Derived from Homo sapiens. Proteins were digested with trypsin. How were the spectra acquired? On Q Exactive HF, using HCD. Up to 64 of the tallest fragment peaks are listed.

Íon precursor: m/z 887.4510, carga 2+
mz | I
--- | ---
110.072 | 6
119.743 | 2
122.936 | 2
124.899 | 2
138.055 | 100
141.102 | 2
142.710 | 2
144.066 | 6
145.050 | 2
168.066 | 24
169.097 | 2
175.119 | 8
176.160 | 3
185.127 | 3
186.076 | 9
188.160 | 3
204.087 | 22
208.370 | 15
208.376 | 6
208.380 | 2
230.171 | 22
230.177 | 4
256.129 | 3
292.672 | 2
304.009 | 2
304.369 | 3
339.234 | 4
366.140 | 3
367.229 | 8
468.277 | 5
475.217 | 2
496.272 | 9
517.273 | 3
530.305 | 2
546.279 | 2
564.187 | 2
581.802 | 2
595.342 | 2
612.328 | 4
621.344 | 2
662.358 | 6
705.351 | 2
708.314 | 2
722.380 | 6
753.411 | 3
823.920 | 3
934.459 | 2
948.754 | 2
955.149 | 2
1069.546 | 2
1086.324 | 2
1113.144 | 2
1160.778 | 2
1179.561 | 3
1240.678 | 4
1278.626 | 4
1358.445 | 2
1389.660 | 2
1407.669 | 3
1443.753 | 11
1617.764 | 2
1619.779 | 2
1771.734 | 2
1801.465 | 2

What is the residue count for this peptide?
It has 15 residues.

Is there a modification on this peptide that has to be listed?
Yes, the peptide bears a TMT 6/10/11-plex tag on the N-terminus.

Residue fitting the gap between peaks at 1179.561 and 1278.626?
The difference is 99.065, which corresponds to valine (V), residue mass 99.068.

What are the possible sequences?
(tmt)-HEVSASTQSTPASSR - 99%

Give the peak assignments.
175.12 (y1) | 517.27 (y5) | 705.35 (y7) | 934.46 (y9) | 1179.56 (y12) | 1278.63 (y13) | 1407.67 (y14) | 367.23 (b1) | 496.27 (b2) | 595.34 (b3) | 753.41 (b5) | 1069.55 (b8) | 1389.66 (y14-H2O) | 339.23 (a1) | 468.28 (a2) | 110.07 (immonium H) | 230.17 (cleaved tag)

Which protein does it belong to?
Spectrin beta chain, non-erythrocytic 1 (SPTBN1, Q01082), residues 2311 to 2325.